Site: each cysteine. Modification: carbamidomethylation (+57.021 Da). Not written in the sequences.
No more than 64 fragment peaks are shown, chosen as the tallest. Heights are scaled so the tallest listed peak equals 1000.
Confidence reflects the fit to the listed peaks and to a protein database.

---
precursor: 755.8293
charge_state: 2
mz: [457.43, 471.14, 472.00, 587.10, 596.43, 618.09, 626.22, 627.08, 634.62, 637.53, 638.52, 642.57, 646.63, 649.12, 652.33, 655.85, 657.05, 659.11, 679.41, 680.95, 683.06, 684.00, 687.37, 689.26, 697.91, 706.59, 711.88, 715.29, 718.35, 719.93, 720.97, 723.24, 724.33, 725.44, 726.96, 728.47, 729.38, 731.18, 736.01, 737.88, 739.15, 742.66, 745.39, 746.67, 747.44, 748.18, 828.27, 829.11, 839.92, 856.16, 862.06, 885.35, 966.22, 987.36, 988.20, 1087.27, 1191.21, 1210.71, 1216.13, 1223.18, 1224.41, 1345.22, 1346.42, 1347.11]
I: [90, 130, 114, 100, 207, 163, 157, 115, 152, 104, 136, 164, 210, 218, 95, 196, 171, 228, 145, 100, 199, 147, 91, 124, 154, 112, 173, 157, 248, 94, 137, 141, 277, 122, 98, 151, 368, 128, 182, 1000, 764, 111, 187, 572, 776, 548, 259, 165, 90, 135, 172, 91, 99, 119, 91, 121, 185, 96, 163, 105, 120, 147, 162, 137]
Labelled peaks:
b4	471.14
y6	683.06
y7-H2O	736.01
b7-H2O	739.15
parent-H2O²⁺	746.67
parent-NH3²⁺	747.44
b8	828.27
b8 iso1	829.11
b9	885.35
b11	1087.27
b12	1216.13
b13	1345.22
Rank 1: GHYLNATAGTTEEM[+15.9949]
P(correct): 95%
Molecular formula: C62H95N17O25S
Mass error: +2.3 ppm
Explained intensity: 29%
Bond coverage: 6 of 13
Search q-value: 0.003
Order not fixed by the main ion series: G1-L4, N5-A8

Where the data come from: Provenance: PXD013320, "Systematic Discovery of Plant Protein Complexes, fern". Taxonomy: Ceratopteris richardii. The protein sample was treated with trypsin for digestion. MS instrument: Orbitrap Fusion. The fragment scans are low resolution (about ±0.5 m/z).